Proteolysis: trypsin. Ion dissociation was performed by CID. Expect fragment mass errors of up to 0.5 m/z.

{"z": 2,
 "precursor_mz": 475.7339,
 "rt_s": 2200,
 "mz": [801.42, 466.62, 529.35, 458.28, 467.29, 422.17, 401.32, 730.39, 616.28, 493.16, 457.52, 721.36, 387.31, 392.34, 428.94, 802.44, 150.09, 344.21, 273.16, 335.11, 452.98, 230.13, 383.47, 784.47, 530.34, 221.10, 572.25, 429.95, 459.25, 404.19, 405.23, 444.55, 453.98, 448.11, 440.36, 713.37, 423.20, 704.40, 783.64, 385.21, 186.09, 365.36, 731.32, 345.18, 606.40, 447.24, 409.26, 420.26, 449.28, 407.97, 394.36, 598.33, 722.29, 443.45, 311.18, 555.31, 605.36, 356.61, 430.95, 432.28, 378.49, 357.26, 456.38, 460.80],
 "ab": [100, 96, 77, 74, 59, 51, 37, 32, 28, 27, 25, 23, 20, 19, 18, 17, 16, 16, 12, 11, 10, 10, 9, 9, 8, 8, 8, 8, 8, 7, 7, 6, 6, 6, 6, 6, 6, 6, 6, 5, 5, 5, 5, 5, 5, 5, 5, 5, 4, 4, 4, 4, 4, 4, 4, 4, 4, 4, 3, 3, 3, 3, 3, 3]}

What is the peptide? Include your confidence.
- TKDLASNAM (confident, 99%)

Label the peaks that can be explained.
150.09,y1
221.10,y2
230.13,b2
335.11,y3
401.32,b8^2+
404.19,y4-18
422.17,y4
423.20,y4 isotope
440.36,b4-18
458.28,b4
459.25,b4 isotope
466.62,parent-18^2+
493.16,y5
529.35,b5
530.34,b5 isotope
598.33,b6-18
606.40,y6
616.28,b6
713.37,b7-17
721.36,y7
722.29,y7 isotope
730.39,b7
731.32,b7 isotope
784.47,b8-17
801.42,b8
802.44,b8 isotope

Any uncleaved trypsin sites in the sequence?
Missed sites: 1, after K2.

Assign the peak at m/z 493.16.
That's y5 at m/z 493.16, in other words the last 5 residues (ASNAM), charge 1+.